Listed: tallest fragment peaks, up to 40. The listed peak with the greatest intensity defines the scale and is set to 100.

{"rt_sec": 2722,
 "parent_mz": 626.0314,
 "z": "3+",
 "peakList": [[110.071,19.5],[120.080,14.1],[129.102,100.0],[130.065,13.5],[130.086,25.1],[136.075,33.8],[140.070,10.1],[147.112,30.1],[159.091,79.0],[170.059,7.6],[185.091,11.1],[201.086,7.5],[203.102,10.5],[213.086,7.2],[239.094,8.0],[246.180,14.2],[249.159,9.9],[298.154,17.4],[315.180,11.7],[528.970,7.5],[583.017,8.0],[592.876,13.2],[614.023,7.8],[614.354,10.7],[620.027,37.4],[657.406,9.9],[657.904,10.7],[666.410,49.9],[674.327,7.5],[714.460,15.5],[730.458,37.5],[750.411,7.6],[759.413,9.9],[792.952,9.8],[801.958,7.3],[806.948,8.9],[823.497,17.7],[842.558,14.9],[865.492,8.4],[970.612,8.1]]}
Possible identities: {"ETWKFTLQKARQIVK": "99%"}
Explained intensity: 75%
Backbone bonds with an ion: 11 of 14
Protein: Acyloxyacyl hydrolase (AOAH, P28039)
Protein positions: 131-145
Organism: Homo sapiens
Residues whose order the peaks leave open: T6-L7, A10-Q12
Assignments: 120.080 Imm-F, 129.102 y(1)-H2O, 130.086 y(1)-NH3, 147.112 y(1), 159.091 Imm-W, 203.102 a(2), 213.086 b(2)-H2O, 246.180 y(2), 315.180 int WK, 583.017 y(14)^3+, 592.876 y(10)^2+, 620.027 prec-H2O^3+, 657.406 y(11)-H2O^2+, 657.904 y(11)-H2O^2+ iso1, 666.410 y(11)^2+, 674.327 b(5)-H2O, 714.460 y(6), 730.458 y(12)^2+, 750.411 b(12)-H2O^2+, 759.413 b(12)^2+, 806.948 b(13)-H2O^2+, 823.497 y(13)^2+, 842.558 y(7), 865.492 b(14)^2+, 970.612 y(8)

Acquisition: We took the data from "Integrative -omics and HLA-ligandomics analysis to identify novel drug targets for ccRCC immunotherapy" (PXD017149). Organism of origin: Homo sapiens. Experimental condition: material: tumor tissue; clinical group: clear cell renal cell carcinoma; extract: HLA class II peptides (Tü39 and L243 immunoprecipitation). The peptides under study were measured in the absence of a protease digestion step. Fragmentation by HCD; spectra measured on LTQ Orbitrap.